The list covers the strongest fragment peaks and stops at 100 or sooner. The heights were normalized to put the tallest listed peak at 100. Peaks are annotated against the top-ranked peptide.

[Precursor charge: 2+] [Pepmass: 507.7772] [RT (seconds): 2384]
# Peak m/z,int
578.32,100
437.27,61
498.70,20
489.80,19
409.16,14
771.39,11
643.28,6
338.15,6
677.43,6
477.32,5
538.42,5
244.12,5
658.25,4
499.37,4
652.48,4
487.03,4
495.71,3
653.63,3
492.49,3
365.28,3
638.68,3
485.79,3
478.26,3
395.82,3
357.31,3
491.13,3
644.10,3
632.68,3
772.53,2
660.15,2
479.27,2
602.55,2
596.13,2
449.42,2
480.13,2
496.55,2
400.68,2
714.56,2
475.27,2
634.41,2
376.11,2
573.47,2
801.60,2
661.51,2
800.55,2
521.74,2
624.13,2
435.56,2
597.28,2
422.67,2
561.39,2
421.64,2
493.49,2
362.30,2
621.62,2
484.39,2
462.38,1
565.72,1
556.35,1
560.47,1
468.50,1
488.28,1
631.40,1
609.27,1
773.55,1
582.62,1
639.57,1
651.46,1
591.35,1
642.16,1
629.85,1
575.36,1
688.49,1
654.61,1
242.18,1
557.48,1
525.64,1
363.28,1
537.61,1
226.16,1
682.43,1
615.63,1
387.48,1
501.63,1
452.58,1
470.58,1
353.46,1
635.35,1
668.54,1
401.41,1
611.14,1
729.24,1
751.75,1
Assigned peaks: y4 (477.32), y5 (578.32), y6 (677.43), y7 2+ (395.82), b4 (437.27), b5 (538.42), y2-H2O (244.12), precursor-H2O 2+ (498.70)
Candidates, best first:
#1 (pyro)-QILVTTNDK | 95%
Modifications: cyclisation to pyroglutamate on the N-terminus
Chemical formula: C44H75N11O16
Monoisotopic mass: 1013.5393 Da
Mass error: +0.5 ppm
Backbone bonds with an ion: 4 of 8
Precursor neutral mass: 1013.540 Da
Order not fixed by the main ion series: Q1-I2, T6-K9

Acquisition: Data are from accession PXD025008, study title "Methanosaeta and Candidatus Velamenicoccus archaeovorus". The digestion used trypsin. Fragmentation was carried out by CID, with LTQ Orbitrap Velos as the instrument. Fragment tolerance: 0.5 m/z.